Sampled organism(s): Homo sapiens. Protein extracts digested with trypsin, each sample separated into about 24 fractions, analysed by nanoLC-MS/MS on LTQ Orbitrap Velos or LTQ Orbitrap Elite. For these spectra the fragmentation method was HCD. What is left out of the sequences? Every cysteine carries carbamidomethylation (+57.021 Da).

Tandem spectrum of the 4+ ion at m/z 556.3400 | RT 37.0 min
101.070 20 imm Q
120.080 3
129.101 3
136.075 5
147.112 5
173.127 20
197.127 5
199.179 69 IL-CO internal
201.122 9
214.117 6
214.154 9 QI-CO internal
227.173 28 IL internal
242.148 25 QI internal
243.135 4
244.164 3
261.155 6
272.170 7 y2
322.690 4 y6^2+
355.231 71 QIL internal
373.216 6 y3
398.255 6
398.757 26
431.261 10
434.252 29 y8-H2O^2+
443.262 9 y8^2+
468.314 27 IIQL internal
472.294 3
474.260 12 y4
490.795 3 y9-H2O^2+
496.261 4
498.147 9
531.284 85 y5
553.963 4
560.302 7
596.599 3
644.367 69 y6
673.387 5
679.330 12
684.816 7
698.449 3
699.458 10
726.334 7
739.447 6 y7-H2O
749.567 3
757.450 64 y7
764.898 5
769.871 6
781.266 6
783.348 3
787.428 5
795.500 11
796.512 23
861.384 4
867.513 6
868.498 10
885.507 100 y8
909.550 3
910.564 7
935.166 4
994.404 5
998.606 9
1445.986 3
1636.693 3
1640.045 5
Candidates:
* [+43.0058]-KVCIGQILRIIQLLGTTPR (confidence 90%)
Modified residues: carbamylation on the N-terminus
Formula: C98H176N30O26S
Theoretical neutral mass: 2221.3093 Da
Mass error: +9.7 ppm
Share of listed intensity explained: 68%
Source protein: Focadhesin (FOCAD, Q5VW36)
Location: 520-538